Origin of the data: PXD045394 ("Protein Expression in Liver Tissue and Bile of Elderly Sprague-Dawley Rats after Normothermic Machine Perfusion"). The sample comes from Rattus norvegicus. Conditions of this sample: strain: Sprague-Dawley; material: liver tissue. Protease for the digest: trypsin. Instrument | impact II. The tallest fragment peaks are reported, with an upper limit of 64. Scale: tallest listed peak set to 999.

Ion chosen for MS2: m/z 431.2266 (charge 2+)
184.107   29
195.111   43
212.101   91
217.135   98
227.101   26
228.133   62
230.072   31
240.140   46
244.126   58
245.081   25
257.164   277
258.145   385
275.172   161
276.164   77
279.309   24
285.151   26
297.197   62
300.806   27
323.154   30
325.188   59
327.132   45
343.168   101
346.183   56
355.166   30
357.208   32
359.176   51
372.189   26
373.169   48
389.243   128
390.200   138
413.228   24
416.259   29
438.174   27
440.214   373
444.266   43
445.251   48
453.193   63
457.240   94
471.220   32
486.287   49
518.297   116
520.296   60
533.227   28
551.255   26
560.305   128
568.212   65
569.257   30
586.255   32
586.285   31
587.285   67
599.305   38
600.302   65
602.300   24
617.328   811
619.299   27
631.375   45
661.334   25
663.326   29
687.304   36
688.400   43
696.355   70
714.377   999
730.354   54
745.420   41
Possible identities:
  FPGGLDQK [0.99]
Precursor error: -0.7 ppm
Backbone bonds with an ion: 6 of 7
Taxon: Rattus norvegicus
Order taken from the database: Q7-K8
Interpreted peaks:
275.172	y2
390.200	y3
560.305	y5
617.328	y6
714.377	y7
359.176	b4
587.285	b6
257.164	y2-H2O
258.145	y2-NH3
372.189	y3-H2O
373.169	y3-NH3
600.302	y6-NH3
217.135	a2
228.133	int GGL
325.188	int PGGL
440.214	int PGGLD